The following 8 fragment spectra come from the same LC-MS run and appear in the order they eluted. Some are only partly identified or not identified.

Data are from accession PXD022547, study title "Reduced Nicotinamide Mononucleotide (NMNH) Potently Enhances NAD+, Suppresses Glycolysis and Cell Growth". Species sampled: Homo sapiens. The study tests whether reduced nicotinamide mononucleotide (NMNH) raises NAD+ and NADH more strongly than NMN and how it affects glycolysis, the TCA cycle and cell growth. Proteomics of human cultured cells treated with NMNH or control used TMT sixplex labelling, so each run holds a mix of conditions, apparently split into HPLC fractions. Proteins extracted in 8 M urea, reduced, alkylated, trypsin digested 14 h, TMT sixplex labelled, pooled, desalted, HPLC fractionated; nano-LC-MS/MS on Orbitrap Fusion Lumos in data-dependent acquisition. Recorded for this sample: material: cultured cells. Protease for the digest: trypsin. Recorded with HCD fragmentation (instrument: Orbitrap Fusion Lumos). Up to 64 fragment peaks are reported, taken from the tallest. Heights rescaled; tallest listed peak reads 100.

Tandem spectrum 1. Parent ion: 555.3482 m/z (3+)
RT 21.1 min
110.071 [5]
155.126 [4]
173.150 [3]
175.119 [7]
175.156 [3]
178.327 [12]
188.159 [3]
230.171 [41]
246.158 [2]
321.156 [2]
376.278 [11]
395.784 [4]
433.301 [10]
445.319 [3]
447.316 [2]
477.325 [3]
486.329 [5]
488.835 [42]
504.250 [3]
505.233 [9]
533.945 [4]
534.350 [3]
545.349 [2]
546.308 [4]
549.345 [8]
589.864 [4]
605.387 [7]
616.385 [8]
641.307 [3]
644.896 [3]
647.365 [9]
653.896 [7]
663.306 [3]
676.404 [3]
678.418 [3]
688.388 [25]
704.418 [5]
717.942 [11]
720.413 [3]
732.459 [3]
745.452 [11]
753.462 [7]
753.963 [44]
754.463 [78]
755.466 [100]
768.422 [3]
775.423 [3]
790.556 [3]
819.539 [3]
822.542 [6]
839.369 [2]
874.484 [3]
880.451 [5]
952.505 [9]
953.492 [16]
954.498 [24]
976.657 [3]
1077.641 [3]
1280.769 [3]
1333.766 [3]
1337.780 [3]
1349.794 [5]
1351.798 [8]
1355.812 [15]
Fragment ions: 376.278 y1 +K[TMT6plex]; 433.301 y2 +G; 790.556 y3 +K[TMT6plex]; 395.784 y3²⁺; 445.319 y4²⁺ +V; 976.657 y5 +S; 488.835 y5²⁺; 589.864 y7²⁺ +SD; 653.896 y8²⁺ +Q; 486.329 b2 +K[TMT6plex]Q; 688.388 b4 +SD; 775.423 b5 +S; 874.484 b6 +V; 616.385 b7²⁺ +K[TMT6plex]; 644.896 b8²⁺ +G; 549.345 precursor-H2O³⁺; 230.171 cleaved tag
Peptide: K[TMT6plex]QSDSVK[TMT6plex]GK[TMT6plex] - highly likely; else [TMT6plex]-KQSDSVK[TMT6plex]GK[TMT6plex] - less likely
These differ only in where the modification sits.
Calculated monoisotopic mass: 1663.0237 Da

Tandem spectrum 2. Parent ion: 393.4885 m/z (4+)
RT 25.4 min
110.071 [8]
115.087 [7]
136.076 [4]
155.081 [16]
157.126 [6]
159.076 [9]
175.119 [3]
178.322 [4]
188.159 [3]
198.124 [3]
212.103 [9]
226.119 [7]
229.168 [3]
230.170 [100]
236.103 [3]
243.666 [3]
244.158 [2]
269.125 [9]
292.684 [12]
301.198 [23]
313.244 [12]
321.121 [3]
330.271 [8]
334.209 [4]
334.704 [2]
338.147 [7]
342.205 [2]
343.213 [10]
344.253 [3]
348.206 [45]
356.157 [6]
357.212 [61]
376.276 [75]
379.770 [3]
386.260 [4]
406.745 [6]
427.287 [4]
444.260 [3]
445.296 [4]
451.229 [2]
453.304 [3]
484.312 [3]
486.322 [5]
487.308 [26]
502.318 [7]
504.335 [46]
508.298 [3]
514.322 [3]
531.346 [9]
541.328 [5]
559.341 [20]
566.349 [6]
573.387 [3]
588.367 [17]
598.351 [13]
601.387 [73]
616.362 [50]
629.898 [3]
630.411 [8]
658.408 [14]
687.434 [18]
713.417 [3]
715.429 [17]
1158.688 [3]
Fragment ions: none
Peptide: unassigned

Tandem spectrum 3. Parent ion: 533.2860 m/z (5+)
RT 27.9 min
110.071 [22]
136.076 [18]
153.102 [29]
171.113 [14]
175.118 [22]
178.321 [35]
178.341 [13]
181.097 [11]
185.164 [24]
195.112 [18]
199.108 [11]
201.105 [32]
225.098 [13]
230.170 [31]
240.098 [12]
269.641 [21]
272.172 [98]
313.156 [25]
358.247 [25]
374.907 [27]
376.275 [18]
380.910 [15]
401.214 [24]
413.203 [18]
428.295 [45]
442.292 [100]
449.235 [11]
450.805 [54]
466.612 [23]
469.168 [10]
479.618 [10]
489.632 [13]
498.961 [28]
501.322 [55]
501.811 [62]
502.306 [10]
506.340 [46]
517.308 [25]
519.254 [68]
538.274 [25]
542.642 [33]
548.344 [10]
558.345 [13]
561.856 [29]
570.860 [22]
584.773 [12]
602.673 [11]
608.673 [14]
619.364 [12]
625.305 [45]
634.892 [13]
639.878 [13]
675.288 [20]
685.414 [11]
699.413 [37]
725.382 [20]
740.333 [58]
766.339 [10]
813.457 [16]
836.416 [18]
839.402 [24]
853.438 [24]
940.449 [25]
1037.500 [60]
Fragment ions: 175.118 y1 +R; 272.172 y2 +P; 401.214 y3 +E; 538.274 y4 +H; 269.641 y4²⁺; 625.305 y5 +S; 313.156 y5²⁺; 740.333 y6 +D; 839.402 y7 +V; 940.449 y8 +T; 1037.500 y9 +P; 519.254 y9²⁺; 584.773 y10²⁺ +M; 506.340 b6²⁺; 570.860 b7²⁺ +E; 380.910 b7³⁺; 634.892 b8²⁺ +Q; 699.413 b9²⁺ +E; 466.612 b9³⁺; 498.961 b10³⁺ +P; 813.457 b11²⁺ +M; 542.642 b11³⁺; 608.673 b13³⁺ +PT; 561.856 b7-H2O²⁺; 171.113 int PT-CO; 181.097 int PT-H2O; 199.108 int PT; 225.098 int SH; 413.203 int PTVD; 469.168 int DSHE; 558.345 int AK[TMT6plex]E; 110.071 immonium H; 230.170 cleaved tag
Peptide: [TMT6plex]-KAGPAK[TMT6plex]EQEPMPTVDSHEPR - highly likely; else K[TMT6plex]AGPAK[TMT6plex]EQEPMPTVDSHEPR - less likely
These differ only in where the modification sits.
Calculated monoisotopic mass: 2661.3950 Da

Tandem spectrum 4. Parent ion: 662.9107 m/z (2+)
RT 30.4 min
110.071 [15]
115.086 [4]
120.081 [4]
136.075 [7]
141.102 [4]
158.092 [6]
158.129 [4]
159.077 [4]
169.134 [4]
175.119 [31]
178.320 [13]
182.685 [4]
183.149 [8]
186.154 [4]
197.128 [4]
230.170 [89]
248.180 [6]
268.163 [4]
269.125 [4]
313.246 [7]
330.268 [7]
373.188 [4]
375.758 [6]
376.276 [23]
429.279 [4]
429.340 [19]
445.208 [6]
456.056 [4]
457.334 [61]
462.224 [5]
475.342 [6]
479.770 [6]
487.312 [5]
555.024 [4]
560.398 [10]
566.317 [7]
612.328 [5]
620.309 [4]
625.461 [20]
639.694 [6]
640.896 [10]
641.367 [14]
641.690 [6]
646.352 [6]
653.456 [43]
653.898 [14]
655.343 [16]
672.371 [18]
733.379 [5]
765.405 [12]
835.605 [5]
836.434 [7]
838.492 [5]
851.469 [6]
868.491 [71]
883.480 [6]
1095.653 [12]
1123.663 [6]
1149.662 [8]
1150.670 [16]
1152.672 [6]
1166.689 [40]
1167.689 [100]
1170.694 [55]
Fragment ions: 175.119 y1 +R; 672.371 y6; 868.491 y8 +PV; 457.334 b2 +K[TMT6plex]V; 653.456 b4 +PV; 375.758 b5²⁺ +P; 158.092 y1-NH3; 445.208 y4-NH3; 655.343 y6-NH3; 851.469 y8-NH3; 330.268 a1; 429.340 a2; 625.461 a4; 230.170 cleaved tag
Peptide: K[TMT6plex]VPVPIGTER - about even; else [TMT6plex]-KVPVPIGTER - less likely
These differ only in where the modification sits.

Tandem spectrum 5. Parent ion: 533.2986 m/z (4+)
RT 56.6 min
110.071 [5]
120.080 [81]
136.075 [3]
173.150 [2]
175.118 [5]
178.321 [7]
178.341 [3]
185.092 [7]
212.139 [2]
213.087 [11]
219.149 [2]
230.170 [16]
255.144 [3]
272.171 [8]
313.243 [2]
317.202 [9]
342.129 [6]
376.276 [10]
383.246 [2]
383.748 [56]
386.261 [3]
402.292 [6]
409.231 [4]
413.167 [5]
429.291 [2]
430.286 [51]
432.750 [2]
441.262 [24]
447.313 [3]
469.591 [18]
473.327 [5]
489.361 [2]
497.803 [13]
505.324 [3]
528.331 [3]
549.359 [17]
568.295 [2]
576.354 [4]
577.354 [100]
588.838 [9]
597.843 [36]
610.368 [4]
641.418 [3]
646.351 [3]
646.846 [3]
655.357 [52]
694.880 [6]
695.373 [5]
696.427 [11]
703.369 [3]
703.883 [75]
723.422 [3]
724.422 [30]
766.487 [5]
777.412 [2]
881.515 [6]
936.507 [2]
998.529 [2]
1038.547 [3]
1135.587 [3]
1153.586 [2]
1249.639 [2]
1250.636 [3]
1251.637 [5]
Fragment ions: 175.118 y1 +R; 272.171 y2 +P; 409.231 y3 +H; 766.487 y4 +K[TMT6plex]; 383.748 y4²⁺; 881.515 y5 +N[Deamidated]; 441.262 y5²⁺; 497.803 y6²⁺ +I; 597.843 y8²⁺ +EA; 655.357 y9²⁺ +D; 703.883 y10²⁺ +P; 469.591 y10³⁺; 777.412 y11²⁺ +F; 317.202 b1 +[TMT6plex]-S; 430.286 b2 +L; 577.354 b3 +F; 724.422 b4 +F; 936.507 b6 +PD; 255.144 y2-NH3; 432.750 y5-NH3²⁺; 588.838 y8-H2O²⁺; 646.351 y9-H2O²⁺; 646.846 y9-NH3²⁺; 694.880 y10-H2O²⁺; 695.373 y10-NH3²⁺; 402.292 a2; 549.359 a3; 696.427 a4; 185.092 int PD-CO; 213.087 int PD; 342.129 int PDE; 413.167 int PDEA; 110.071 immonium H; 120.080 immonium F; 230.170 cleaved tag
Peptide: [TMT6plex]-SLFFPDEAIN[Deamidated]K[TMT6plex]HPR - almost certain
Calculated monoisotopic mass: 2129.1675 Da

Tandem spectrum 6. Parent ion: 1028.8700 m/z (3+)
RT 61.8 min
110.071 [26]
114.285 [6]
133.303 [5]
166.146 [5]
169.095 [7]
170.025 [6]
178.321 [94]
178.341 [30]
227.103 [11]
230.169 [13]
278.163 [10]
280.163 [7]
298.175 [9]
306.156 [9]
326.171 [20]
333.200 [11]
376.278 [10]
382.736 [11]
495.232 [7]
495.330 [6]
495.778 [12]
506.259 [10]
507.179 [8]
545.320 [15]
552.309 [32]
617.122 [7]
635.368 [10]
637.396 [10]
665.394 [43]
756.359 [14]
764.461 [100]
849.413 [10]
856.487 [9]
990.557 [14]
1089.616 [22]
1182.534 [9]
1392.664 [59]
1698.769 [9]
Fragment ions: 1182.534 y10; 1392.664 y12 +PL; 849.413 y15²⁺ +PAH; 552.309 b3 +[TMT6plex]-ANH; 665.394 b4 +L; 333.200 b4²⁺; 764.461 b5 +V; 382.736 b5²⁺; 990.557 b7 +PE; 495.778 b7²⁺; 1089.616 b8 +V; 545.320 b8²⁺; 756.359 y13-H2O²⁺; 635.368 b10-H2O²⁺; 637.396 a4; 169.095 int PA; 227.103 int PE; 298.175 int VPT; 306.156 int PAH; 326.171 int VPE; 110.071 immonium H; 230.169 cleaved tag
Peptide: [TMT6plex]-ANHLVPEVPTVPAHPLTYEEEEVAGR as its M+1 isotope - highly likely
Calculated monoisotopic mass: 3082.5927 Da

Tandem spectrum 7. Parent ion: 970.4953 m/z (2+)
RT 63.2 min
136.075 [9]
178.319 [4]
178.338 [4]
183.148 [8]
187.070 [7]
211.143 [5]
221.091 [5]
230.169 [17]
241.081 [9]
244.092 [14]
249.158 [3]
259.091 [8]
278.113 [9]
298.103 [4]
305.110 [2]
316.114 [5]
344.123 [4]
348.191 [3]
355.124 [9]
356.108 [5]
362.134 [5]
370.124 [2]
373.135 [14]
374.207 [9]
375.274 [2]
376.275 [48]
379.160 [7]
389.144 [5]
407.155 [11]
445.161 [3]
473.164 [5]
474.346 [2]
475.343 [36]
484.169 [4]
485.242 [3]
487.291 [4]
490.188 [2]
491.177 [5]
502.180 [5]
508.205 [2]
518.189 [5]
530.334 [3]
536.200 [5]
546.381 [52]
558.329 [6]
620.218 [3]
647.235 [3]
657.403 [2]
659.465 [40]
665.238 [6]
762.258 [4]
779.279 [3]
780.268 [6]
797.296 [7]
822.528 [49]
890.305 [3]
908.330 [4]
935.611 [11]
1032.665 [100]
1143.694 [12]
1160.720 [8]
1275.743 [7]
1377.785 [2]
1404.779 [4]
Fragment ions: 376.275 y1 +K[TMT6plex]; 475.343 y2 +V; 546.381 y3 +A; 659.465 y4 +L; 822.528 y5 +Y; 935.611 y6 +I; 1032.665 y7 +P; 1160.720 y8 +Q; 1275.743 y9 +D; 1404.779 y10 +E; 221.091 b2 +YG; 278.113 b3 +G; 407.155 b4 +E; 536.200 b5 +E; 665.238 b6 +E; 780.268 b7 +D; 908.330 b8 +Q; 1143.694 y8-NH3; 389.144 b4-H2O; 518.189 b5-H2O; 647.235 b6-H2O; 762.258 b7-H2O; 379.160 a4; 508.205 a5; 183.148 int PI-CO; 187.070 int GE; 211.143 int PI; 241.081 int EE-H2O; 244.092 int DQ; 259.091 int EE; 298.103 int GEE-H2O; 316.114 int GEE; 348.191 int YLA; 355.124 int EDQ-H2O; 373.135 int EDQ; 374.207 int PIY; 487.291 int PIYL; 502.180 int EEDQ; 558.329 int PIYLA; 136.075 immonium Y; 230.169 cleaved tag
Peptide: YGGEEEDQPIYLAVK[TMT6plex] - almost certain
Calculated monoisotopic mass: 1938.9778 Da

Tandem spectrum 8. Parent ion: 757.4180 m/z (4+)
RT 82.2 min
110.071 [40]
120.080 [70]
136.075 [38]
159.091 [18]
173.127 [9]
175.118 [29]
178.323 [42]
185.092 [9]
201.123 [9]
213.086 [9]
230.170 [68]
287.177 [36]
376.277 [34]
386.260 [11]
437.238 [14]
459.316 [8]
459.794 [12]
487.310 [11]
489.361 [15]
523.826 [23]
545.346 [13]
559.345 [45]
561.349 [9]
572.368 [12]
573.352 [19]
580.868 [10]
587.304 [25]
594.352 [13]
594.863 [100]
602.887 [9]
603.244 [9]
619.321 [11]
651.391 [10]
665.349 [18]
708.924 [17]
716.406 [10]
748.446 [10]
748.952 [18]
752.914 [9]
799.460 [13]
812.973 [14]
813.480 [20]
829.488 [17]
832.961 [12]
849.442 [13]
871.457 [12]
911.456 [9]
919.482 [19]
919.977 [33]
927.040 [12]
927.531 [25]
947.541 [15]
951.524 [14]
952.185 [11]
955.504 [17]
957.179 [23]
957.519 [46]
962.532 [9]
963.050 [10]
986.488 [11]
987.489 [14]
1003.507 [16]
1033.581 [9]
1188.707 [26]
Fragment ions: 175.118 y1 +R; 573.352 y4 +IRE; 287.177 y4²⁺; 1003.507 y7 +WED; 587.304 y9²⁺ +AV; 919.482 y15²⁺; 459.794 b4²⁺; 523.826 b5²⁺ +Q; 559.345 b6²⁺ +A; 1188.707 b7 +A; 594.863 b7²⁺; 748.446 b10²⁺ +PPI; 812.973 b11²⁺ +E; 927.040 b13²⁺ +LD; 986.488 y7-NH3; 752.914 precursor-NH3⁴⁺; 437.238 int PPIE; 665.349 int PPIELD; 159.091 immonium W; 230.170 cleaved tag; 748.952 b10²⁺ M+1; 813.480 b11²⁺ M+1; 919.977 y15²⁺ M+1; 987.489 y7-NH3 M+1
Peptide: [TMT6plex]-SMLK[TMT6plex]QAAPPIELDAVWEDIRER as its M+1 isotope - highly likely
Calculated monoisotopic mass: 3024.6472 Da